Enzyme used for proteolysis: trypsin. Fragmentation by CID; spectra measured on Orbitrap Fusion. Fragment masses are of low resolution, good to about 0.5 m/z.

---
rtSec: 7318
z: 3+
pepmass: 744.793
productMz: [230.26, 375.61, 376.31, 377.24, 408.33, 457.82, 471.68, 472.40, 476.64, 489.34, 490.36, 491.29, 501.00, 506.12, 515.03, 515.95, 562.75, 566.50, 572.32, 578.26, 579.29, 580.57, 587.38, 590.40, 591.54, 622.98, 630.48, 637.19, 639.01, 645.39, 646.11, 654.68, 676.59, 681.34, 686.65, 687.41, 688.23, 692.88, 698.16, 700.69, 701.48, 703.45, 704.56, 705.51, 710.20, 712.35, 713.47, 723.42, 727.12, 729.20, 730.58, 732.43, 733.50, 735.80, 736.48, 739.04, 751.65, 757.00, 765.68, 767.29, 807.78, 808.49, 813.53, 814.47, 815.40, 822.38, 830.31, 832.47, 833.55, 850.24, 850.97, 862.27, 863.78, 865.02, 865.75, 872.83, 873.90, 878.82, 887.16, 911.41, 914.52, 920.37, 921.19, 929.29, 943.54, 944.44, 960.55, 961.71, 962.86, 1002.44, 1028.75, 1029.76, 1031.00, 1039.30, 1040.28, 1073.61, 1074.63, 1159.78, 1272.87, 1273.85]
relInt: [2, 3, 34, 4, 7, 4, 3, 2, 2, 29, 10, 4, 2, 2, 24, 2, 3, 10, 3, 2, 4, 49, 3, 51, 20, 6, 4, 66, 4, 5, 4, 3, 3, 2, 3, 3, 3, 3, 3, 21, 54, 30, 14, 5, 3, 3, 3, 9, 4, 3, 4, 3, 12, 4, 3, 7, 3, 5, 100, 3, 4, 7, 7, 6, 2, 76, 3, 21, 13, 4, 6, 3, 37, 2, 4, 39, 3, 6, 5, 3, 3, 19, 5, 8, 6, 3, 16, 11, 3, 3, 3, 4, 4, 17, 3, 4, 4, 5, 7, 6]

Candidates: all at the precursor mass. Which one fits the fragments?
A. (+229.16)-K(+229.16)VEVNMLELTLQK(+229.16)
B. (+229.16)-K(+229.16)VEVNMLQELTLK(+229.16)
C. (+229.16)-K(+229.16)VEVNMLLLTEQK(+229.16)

B = (+229.16)-K(+229.16)VEVNMLQELTLK(+229.16). How many b and y ions does each candidate match? 19 for A, 24 for B and 17 for C.

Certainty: 99%
Fragment matches: 376.31 y1, 377.24 y1 M+1, 489.34 y2, 490.36 y2 M+1, 515.03 b5++, 580.57 b6++, 587.38 b1, 590.40 y3, 591.54 y3 M+1, 637.19 b7++, 703.45 y4, 704.56 y4 M+1, 765.68 b9++, 822.38 b10++, 832.47 y5, 833.55 y5 M+1, 863.78 b11-H2O++, 872.83 b11++, 914.52 b4, 920.37 b12-H2O++ or b12-NH3++, 960.55 y6, 961.71 y6 M+1, 1028.75 b5, 1073.61 y7, 1074.63 y7 M+1, 1159.78 b6, 1272.87 b7, 1273.85 b7 M+1